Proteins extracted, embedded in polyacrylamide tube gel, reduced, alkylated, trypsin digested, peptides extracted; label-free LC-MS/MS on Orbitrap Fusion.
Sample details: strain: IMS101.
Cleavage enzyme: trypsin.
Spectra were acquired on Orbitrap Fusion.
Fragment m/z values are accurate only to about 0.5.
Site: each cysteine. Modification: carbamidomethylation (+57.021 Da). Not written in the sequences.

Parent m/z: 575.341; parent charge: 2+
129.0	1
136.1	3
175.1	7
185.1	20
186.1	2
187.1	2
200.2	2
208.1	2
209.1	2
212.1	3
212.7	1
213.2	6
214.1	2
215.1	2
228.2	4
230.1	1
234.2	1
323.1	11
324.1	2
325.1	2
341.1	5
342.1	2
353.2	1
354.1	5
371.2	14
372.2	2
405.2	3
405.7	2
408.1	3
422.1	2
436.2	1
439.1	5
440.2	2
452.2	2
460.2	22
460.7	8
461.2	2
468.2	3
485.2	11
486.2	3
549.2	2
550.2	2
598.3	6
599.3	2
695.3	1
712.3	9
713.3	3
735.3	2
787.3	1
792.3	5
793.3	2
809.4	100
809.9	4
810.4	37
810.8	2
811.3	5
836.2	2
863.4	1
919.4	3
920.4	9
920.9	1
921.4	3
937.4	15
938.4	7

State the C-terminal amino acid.
Arginine, i.e. R.

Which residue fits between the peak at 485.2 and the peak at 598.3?
The separation is 113.1, consistent with leucine or isoleucine (L/I) at residue mass 113.1.

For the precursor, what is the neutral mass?
First m/z − 1.00728, then × 2: 1148.667 Da.

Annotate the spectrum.
175.1: y1
371.2: y3
485.2: y4
598.3: y5
712.3: y6
809.4: y7
405.2: y7²⁺
937.4: y8
213.2: b2
341.1: b3
354.1: y3-NH3
468.2: y4-NH3
792.3: y7-NH3
920.4: y8-NH3
323.1: b3-H2O
185.1: a2
372.2: y3 isotope
486.2: y4 isotope
599.3: y5 isotope
713.3: y6 isotope
793.3: y7-NH3 isotope
938.4: y8 isotope

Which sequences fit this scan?
LVQPNLNPVR
Match confidence: high
Competing matches: none close

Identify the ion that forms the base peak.
The peak at m/z 809.4 is assigned to y7, which represents the last 7 residues (PNLNPVR), charge 1+.

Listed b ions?
b2 and b3.